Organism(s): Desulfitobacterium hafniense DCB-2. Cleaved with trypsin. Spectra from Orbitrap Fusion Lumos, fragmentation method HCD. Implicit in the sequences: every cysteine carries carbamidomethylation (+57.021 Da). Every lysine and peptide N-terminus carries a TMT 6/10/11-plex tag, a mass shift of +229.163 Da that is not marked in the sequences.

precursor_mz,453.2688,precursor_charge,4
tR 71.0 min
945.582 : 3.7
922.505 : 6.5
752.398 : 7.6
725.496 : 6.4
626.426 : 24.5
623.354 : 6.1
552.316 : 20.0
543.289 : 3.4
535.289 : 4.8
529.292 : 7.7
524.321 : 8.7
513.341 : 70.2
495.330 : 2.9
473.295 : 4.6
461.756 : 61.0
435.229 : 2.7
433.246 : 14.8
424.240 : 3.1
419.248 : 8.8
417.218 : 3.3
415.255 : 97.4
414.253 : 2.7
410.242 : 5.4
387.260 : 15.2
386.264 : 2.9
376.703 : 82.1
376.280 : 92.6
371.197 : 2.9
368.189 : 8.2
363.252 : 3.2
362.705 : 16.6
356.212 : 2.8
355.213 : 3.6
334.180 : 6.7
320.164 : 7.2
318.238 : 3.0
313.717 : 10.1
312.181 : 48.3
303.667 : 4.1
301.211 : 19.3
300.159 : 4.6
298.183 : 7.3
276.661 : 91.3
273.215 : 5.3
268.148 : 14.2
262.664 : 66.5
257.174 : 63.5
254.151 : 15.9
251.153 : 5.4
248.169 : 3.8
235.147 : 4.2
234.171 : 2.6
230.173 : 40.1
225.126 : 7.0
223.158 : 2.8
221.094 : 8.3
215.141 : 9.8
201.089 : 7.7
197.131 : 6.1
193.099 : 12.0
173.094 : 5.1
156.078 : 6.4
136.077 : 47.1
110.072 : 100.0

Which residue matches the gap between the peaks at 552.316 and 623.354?
The gap equals 71.038 and corresponds to alanine (A), which has a residue mass of 71.037.

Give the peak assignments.
y1 +K	376.280
y2 +H	513.341
y2^2	257.174
y3 +L	626.426
y3^2	313.717
y4 +V	725.496
y4^2	363.252
y6 +GY	945.582
y6^2	473.295
b1 +A	301.211
b2 +N	415.255
b3 +H	552.316
b3^2	276.661
b4 +A	623.354
b4^2	312.181
b5 +E	752.398
b5^2	376.703
b6^2 +I	433.246
b7 +G	922.505
b7^2	461.756
b8^2 +Y	543.289
y2-H2O	495.330
b3-NH3	535.289
b3-NH3^2	268.148
b4-NH3^2	303.667
b5-NH3^2	368.189
b6-H2O^2	424.240
a1	273.215
a2	387.260
a3	524.321
internal AE-CO	173.094
internal GY-CO	193.099
internal AE	201.089
internal GY	221.094
internal LH-CO	223.158
internal LH	251.153
internal EIG	300.159
internal GYV	320.164
internal IGY	334.180
internal AEIG	371.197
immonium H	110.072
immonium Y	136.077
cleaved tag	230.173

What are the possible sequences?
ANHAEIGYVLHK
Estimated probability: 99%
Competing matches: -

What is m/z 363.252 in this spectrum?
m/z: 363.252 | Ion: y4^2 | Description: the last 4 residues (VLHK), charge 2+

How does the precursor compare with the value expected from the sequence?
The theoretical m/z is 453.2649, which gives an error of +8.7 ppm.